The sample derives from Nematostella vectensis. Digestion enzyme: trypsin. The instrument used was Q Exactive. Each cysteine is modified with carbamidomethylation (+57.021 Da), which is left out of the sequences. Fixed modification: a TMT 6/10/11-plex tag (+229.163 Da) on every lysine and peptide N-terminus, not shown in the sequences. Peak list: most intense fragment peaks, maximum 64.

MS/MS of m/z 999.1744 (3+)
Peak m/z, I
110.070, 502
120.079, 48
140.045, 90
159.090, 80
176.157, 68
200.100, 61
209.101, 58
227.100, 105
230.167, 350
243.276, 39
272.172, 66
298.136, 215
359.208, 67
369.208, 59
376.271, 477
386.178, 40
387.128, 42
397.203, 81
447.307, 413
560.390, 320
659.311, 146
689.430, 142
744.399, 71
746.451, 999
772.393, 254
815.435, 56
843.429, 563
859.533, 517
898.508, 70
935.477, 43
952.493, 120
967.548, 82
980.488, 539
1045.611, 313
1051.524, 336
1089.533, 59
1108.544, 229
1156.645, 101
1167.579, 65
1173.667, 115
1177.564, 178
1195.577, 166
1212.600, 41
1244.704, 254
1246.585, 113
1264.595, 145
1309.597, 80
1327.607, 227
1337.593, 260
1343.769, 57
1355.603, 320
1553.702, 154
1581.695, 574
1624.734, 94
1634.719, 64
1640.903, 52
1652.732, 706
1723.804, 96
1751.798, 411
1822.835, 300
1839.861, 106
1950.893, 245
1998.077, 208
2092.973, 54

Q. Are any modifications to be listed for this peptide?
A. None.

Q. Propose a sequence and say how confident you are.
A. EGENLAHAGSCPEAVAQWIGELAK
Probability correct: 99%

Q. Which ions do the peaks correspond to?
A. {"376.271": "y1", "447.307": "y2", "560.390": "y3", "689.430": "y4", "746.451": "y5", "859.533": "y6", "1045.611": "y7", "1173.667": "y8", "1244.704": "y9", "1343.769": "y10", "1640.903": "y13", "359.208": "b1", "659.311": "b4", "772.393": "b5", "843.429": "b6", "980.488": "b7", "1051.524": "b8", "1108.544": "b9", "1195.577": "b10", "1355.603": "b11", "1581.695": "b13", "1652.732": "b14", "1751.798": "b15", "1822.835": "b16", "1950.893": "b17", "1156.645": "y8-17", "935.477": "y15-18^2", "1177.564": "b10-18", "1337.593": "b11-18", "1634.719": "b14-18", "744.399": "a5", "815.435": "a6", "952.493": "a7", "1167.579": "a10", "1327.607": "a11", "1553.702": "a13", "1624.734": "a14", "1723.804": "a15", "200.100": "int. AQ", "209.101": "int. AH", "227.100": "int. PE", "298.136": "int. PEA", "386.178": "int. AQW", "387.128": "int. CPE", "397.203": "int. PEAV", "110.070": "immonium H", "159.090": "immonium W", "230.167": "whole tag"}